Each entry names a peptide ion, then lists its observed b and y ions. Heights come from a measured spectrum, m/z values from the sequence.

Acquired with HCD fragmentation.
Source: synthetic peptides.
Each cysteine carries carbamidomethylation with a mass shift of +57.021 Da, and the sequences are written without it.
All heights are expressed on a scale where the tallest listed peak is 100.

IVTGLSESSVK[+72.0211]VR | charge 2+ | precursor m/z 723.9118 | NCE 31
175.119	51	y1+
213.160	43	b2+
274.187	14	y2+
314.207	3	b3+
371.229	7	b4+
474.303	15	y3+
484.313	3	b5+
571.345	7	b6+
573.372	3	y4+
587.322	7	b11++
747.436	100	y6+
787.420	6	b8+
876.479	21	y7+
963.511	56	y8+
1133.616	7	y10+

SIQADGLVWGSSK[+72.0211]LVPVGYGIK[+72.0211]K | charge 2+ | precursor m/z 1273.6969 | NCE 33
147.113	5	y1+
201.123	5	b2+
329.182	8	b3+
347.229	16	y2+
400.219	3	b4+
460.313	5	y3+
515.246	2	b5+
517.334	13	y4+
572.267	5	b6+
680.398	6	y5+
685.352	5	b7+
737.419	23	y6+
784.420	4	b8+
836.488	3	y7+
933.540	100	y8+
970.499	2	b9+
1032.609	12	y9+
1145.693	5	y10+
1345.809	2	y11+
1432.841	2	y12+
1519.873	3	y13+
1576.895	7	y14+
1762.974	9	y15+
1862.042	3	y16+

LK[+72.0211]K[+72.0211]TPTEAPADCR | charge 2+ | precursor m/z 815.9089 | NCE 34
175.119	29	y1+
314.207	100	b2+
514.324	58	b3+
615.371	14	b4+

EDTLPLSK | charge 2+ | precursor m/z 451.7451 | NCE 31
147.113	17	y1+
222.644	2	y4++
234.145	37	y2+
245.077	7	b2+
279.186	1	y5++
329.710	1	y6++
346.124	2	b3+
347.229	12	y3+
444.282	100	y4+
459.209	1	b4+
557.366	8	y5+
658.413	7	y6+
773.440	3	y7+

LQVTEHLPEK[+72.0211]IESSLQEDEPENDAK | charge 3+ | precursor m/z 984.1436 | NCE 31
147.113	48	y1+
218.150	7	y2+
242.150	76	b2+
333.177	8	y3+
337.161	2	y6++
341.218	17	b3+
411.229	22	b7++
442.266	7	b4+
447.220	20	y4+
524.277	1	b9++
576.262	4	y5+
624.335	66	b10++
673.315	100	y6+
708.367	14	b6+
745.398	16	b12++
788.914	2	b13++
802.358	37	y7+
821.452	61	b7+
852.384	5	y15++
917.385	26	y8+
952.442	2	y16++
953.002	2	b16++
1046.427	38	y9+
1047.547	8	b9+
1122.032	7	y19++
1174.486	12	y10+
1190.561	4	y20++
1247.663	19	b10+
1287.570	5	y11+
1305.606	4	y22++
1360.747	17	b11+
1374.602	1	y12+
1461.634	8	y13+
1489.790	7	b12+
1590.677	15	y14+